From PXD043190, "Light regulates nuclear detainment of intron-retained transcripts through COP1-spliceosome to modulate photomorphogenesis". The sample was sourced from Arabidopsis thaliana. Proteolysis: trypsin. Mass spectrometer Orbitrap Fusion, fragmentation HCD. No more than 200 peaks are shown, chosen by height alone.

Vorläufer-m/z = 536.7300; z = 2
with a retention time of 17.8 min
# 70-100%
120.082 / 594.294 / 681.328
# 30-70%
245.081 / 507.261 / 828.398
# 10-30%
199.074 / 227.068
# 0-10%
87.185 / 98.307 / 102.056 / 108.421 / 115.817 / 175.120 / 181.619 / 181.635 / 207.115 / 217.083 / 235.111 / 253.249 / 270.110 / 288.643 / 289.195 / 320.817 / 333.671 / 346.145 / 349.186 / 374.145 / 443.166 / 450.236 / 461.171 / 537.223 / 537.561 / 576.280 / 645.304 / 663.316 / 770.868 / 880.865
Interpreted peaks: y1 +R (175.120), y3 +SS (349.186), y4 +T (450.236), y5 +G (507.261), y6 +S (594.294), y7 +S (681.328), y8 +F (828.398), b2 +ED (245.081), y6-18 (576.280), y6-18^2 (288.643), y7-18 (663.316), b2-18 (227.068), b3-18 (374.145), b4-18 (461.171), a1 (102.056), a2 (217.083), internal FS-28 (207.115), internal FS (235.111), F immonium (120.082)
Match: EDFSSGTSSR - very high
Modifications: none
Intensity explained: 80%
Backbone bonds with an ion: 7 of 9
Taxon: Arabidopsis thaliana
Observed mass: 1071.445 Da
Residues whose order the peaks leave open: E1-D2